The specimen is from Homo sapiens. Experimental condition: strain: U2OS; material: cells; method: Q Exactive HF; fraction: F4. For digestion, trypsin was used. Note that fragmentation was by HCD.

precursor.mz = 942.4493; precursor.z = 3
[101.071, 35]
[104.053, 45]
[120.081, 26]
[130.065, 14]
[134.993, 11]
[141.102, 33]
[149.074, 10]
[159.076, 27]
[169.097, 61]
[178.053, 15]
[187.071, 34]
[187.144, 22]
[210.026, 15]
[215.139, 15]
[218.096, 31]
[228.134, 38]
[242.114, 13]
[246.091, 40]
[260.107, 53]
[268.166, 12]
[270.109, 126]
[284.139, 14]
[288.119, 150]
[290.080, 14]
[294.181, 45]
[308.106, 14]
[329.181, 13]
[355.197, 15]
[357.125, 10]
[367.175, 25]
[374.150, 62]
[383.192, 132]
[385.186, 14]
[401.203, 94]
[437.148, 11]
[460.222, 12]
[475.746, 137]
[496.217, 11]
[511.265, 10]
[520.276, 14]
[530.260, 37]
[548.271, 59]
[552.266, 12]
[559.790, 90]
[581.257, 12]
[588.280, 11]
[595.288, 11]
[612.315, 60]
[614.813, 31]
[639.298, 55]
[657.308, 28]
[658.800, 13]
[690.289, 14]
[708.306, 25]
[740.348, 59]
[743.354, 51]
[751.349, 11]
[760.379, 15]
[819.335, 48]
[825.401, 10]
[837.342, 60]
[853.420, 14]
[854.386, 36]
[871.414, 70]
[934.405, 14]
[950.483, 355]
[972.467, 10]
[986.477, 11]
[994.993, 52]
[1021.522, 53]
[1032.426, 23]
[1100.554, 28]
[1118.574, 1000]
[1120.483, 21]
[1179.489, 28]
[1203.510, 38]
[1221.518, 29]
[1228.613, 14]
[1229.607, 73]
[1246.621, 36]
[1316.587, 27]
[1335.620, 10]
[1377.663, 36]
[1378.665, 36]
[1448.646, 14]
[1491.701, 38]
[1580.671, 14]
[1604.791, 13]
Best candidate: DATLFC[Carbamidomethyl]EPWTLNMQPAPLTSEEFK
Probability correct: 99%
Alternatives: none in contention
Modifications: carbamidomethylation on C6; Molecular formula: C127H189N29O40S2; Share of listed intensity explained: 91%; Bond coverage: 20 of 23; Source protein: Period circadian protein homolog 3 (PER3, P56645); Position in protein: 647-670; Species: Homo sapiens; Neutral mass: 2824.326 Da; Residues the ladder does not order: D1-A2, F23-K24
Fragment assignments: 294.181 -> y2, 552.266 -> y4, 639.298 -> y5, 740.348 -> y6, 853.420 -> y7, 950.483 -> y8, 475.746 -> y8^2, 1021.522 -> y9, 511.265 -> y9^2, 1118.574 -> y10, 559.790 -> y10^2, 1246.621 -> y11, 1377.663 -> y12, 1491.701 -> y13, 1604.791 -> y14, 994.993 -> y17^2, 187.071 -> b2, 288.119 -> b3, 401.203 -> b4, 548.271 -> b5, 708.306 -> b6, 837.342 -> b7, 934.405 -> b8, 1120.483 -> b9, 1221.518 -> b10, 1448.646 -> b12, 1100.554 -> y10-18, 1228.613 -> y11-18, 1229.607 -> y11-17, 614.813 -> y11-18^2, 986.477 -> y17-17^2, 270.109 -> b3-18, 383.192 -> b4-18, 530.260 -> b5-18, 690.289 -> b6-18, 819.335 -> b7-18, 1203.510 -> b10-18, 1316.587 -> b11-18, 159.076 -> a2, 520.276 -> a5, 141.102 -> internal PA-28, 169.097 -> internal PA, 187.144 -> internal TL-28, 215.139 -> internal TL, 218.096 -> internal NM-28, 228.134 -> internal LN, 246.091 -> internal NM, 260.107 -> internal MQ, 284.139 -> internal PW, 290.080 -> internal C[Carbamidomethyl]E, 308.106 -> internal FC[Carbamidomethyl], 329.181 -> internal TLN, 367.175 -> internal PWT-18, 374.150 -> internal NMQ, 385.186 -> internal PWT, 437.148 -> internal FC[Carbamidomethyl]E, 460.222 -> internal TLNM, 612.315 -> internal PWTLN, 657.308 -> internal PLTSEE, 743.354 -> internal PWTLNM, 101.071 -> Imm-Q, 104.053 -> Imm-M, 120.081 -> Imm-F, 1378.665 -> y12 iso1